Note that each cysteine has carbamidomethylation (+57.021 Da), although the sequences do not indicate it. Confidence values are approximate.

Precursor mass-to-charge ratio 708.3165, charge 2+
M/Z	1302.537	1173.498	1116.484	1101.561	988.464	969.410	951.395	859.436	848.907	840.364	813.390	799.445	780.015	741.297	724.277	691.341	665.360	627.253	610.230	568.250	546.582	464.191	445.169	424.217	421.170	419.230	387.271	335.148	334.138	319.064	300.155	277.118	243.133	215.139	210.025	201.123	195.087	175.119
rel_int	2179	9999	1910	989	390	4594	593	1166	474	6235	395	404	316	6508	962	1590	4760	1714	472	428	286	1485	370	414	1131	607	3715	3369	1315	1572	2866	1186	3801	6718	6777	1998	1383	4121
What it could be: {"IEGFEVNYECR": "almost certain, 99%"}
Modifications: only the fixed ones | Elemental formula: C61H90N16O21S | Monoisotopic mass: 1414.6187 Da | Mass error: -0.2 ppm | Backbone bonds with an ion: 10 of 10 | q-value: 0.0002 | Termini: one end was not made by the enzyme | Order not fixed by the main ion series: none
What each peak is: 175.119 (y1); 335.148 (y2); 464.191 (y3); 627.253 (y4); 741.297 (y5); 840.364 (y6); 969.410 (y7); 1116.484 (y8); 1173.498 (y9); 1302.537 (y10); 243.133 (b2); 300.155 (b3); 610.230 (y4-NH3); 724.277 (y5-NH3); 951.395 (y7-H2O); 215.139 (a2); 277.118 (int(FE)); 334.138 (int(EGF))

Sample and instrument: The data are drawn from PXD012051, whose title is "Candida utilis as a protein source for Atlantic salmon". Organism of origin: Salmo salar. Plasma diluted to 40 µg protein, in-solution trypsin digestion, ZipTip C18 cleanup; nanoLC on 50 cm Acclaim PepMap C18 coupled to Q Exactive, DDA top-10 HCD, label-free MS1 quantification with MaxQuant. Recorded for this sample: material: blood plasma. Enzyme used for proteolysis: trypsin. Instrument for these spectra: Q Exactive.